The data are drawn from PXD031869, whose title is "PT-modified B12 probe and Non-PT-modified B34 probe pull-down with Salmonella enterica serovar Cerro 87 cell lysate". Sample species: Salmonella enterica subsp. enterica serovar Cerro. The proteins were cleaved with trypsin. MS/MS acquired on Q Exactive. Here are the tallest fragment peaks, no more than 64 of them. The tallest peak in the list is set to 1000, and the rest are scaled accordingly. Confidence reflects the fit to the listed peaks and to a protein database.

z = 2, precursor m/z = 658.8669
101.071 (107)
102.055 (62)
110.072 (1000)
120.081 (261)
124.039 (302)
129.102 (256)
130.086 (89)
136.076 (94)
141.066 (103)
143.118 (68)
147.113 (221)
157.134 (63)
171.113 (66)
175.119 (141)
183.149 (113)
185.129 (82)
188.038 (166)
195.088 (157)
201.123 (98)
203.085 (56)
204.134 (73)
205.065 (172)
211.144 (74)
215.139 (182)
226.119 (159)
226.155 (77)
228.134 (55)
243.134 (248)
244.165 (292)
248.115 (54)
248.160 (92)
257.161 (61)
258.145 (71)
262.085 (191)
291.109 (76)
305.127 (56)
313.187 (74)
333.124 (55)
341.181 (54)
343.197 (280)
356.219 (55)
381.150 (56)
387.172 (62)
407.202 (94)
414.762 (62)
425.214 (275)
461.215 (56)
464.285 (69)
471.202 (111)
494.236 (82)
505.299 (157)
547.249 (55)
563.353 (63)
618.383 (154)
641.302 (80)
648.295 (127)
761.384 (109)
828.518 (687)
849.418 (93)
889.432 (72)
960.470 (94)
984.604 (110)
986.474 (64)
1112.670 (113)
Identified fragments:
147.113,y1 +K
248.160,y2 +T
505.299,y5 +GTV
618.383,y6 +L
828.518,y8 +PI
414.762,y8++
984.604,y10 +GV
1112.670,y12 +GA
205.065,b2 +GM(+15.99)
262.085,b3 +G
333.124,b4 +A
129.102,y1-H2O
130.086,y1-NH3
141.066,b2-CH4SO
425.214,b6-CH4SO
471.202,b6-H2O
305.127,a4
228.134,AGV internal
258.145,GTV internal
Hits:
1. GM(+15.99)GAGVPILGTVTK	99%
Modified residues: oxidation on M2
Elemental formula: C57H101N15O18S
Monoisotopic mass: 1315.7170 Da
Mass error: +1.7 ppm
Intensity explained: 34%
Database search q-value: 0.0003
Measured neutral mass: 1315.719 Da
Looks chimeric with: LELAQLTAEGDR [z=2] - y1 175.119, b2 243.134, b3 356.219, y5 547.249, y6 648.295, y7 761.384, y8 889.432, y9 960.470